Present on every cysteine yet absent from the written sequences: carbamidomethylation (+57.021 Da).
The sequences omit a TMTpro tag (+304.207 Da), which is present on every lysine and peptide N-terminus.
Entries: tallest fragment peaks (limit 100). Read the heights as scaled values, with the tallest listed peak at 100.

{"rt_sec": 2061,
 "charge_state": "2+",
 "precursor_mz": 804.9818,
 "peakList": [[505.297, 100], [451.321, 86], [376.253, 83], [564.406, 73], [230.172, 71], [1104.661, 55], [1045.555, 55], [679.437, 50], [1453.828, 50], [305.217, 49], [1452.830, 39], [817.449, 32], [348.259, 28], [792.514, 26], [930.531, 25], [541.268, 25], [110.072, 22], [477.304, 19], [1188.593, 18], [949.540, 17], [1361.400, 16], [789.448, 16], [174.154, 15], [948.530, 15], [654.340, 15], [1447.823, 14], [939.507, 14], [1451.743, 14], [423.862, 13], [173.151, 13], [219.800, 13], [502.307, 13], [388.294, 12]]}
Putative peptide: AEPSQLDIK (very high, 99%)
Modifications: only the fixed ones
Formula: C59[13C]14H123N13[15N]4O22
Theoretical neutral mass: 1607.9380 Da
Intensity explained: 65%
Cleavages seen: 6 of 8
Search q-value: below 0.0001
Residues the ladder does not order: P3-Q5
Assigned peaks:
  451.321 y1
  564.406 y2
  679.437 y3
  792.514 y4
  1104.661 y7
  376.253 b1
  505.297 b2
  817.449 b5
  930.531 b6
  1045.555 b7
  348.259 a1
  477.304 a2
  789.448 a5
  541.268 PSQLD internal
  305.217 intact tag

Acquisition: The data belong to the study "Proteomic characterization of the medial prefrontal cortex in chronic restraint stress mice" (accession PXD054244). The biological source of the sample is Mus musculus. Experimental condition: material: medial prefrontal cortex. Digested with trypsin. For these measurements the instrument was Orbitrap Fusion Lumos.